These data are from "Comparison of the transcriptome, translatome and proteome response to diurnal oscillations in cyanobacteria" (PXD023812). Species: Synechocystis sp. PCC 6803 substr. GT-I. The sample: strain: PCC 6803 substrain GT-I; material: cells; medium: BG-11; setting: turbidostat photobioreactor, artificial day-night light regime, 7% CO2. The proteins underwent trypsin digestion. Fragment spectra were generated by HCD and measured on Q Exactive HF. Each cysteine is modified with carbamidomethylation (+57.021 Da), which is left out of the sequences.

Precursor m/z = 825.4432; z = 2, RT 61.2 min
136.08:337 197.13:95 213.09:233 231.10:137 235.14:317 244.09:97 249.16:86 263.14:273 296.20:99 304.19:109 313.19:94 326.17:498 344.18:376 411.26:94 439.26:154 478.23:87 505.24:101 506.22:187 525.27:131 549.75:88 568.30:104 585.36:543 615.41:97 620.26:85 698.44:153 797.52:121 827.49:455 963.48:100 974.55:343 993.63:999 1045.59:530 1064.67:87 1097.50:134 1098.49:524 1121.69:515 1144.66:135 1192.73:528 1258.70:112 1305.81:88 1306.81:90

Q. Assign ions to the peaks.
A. 136.08 imm. Y | 235.14 a2 | 263.14 b2 | 326.17 int PDL | 478.23 a4 | 506.22 b4 | 568.30 int PDLEL | 615.41 y5 | 827.49 y7 | 974.55 y8 | 1045.59 y9 | 1144.66 y10 | 1258.70 y11

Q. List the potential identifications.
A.
- VYENVAFPDLELLK (almost certain, 99%)
Probable second peptide in the scan: ETLIAGAPVVLPLVEK (2+), giving 231.10 b2 | 344.18 b3 | 585.36 y5 | 698.44 y6 | 797.52 y7 | 993.63 y9 | 1064.67 y10 | 1121.69 y11 | 1192.73 y12 | 1305.81 y13